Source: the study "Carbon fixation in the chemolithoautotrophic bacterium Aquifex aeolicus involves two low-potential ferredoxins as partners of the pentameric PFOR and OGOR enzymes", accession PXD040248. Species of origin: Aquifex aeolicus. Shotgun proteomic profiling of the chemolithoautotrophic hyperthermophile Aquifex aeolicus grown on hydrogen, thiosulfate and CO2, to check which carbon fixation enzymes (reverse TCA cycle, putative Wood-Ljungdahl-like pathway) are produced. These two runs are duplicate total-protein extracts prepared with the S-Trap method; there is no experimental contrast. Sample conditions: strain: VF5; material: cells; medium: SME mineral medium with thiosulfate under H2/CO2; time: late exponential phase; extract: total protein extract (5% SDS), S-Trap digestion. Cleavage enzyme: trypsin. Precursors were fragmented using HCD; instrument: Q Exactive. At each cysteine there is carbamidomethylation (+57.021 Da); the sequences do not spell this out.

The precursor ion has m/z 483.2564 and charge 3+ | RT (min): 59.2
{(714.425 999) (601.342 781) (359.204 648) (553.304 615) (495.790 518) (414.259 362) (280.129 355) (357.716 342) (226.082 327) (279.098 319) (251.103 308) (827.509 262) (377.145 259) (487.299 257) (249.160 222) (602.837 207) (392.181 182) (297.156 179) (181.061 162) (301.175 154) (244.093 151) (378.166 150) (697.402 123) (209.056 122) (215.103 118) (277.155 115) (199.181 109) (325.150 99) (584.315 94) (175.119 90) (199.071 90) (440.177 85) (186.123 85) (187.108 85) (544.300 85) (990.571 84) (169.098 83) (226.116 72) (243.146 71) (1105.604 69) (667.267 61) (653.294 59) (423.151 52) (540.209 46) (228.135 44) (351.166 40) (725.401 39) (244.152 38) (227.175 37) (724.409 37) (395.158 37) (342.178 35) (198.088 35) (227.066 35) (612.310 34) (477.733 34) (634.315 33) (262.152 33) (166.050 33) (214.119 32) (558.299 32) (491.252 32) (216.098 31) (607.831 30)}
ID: ENVDYIINKPSR (confidence 99%)
Modifications: none
Chemical formula: C63H102N18O21
Monoisotopic mass: 1446.7467 Da
Error: +0.5 ppm
Backbone bonds with an ion: 10 of 11
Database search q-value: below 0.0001
Precursor neutral mass: 1446.747 Da
Ions assigned: y6 (714.425) | y5 (601.342) | y3 (359.204) | y9++ (553.304) | y8++ (495.790) | y7++ (414.259) | y6++ (357.716) | b2-H2O (226.082) | int(DY) (279.098) | int(DY-CO) (251.103) | y7 (827.509) | y4 (487.299) | int(YI-CO) (249.160) | y10++ (602.837) | int(DYI) (392.181) | y5++ (301.175) | b2 (244.093) | int(VDY) (378.166) | y6-NH3 (697.402) | int(VD) (215.103) | int(YI) (277.155) | int(II-CO) (199.181) | b3-H2O (325.150) | y5-NH3 (584.315) | y1 (175.119) | b4-H2O (440.177) | int(NV-CO) (186.123) | int(VD-CO) (187.108) | y9-H2O++ (544.300) | y8 (990.571) | int(NK) (243.146) | y9 (1105.604) | int(IN) (228.135) | y4++ (244.152) | int(II) (227.175) | y3-NH3 (342.178) | b2-NH3 (227.066) | y2 (262.152) | int(NV) (214.119) | int(VDYI) (491.252) | a2 (216.098)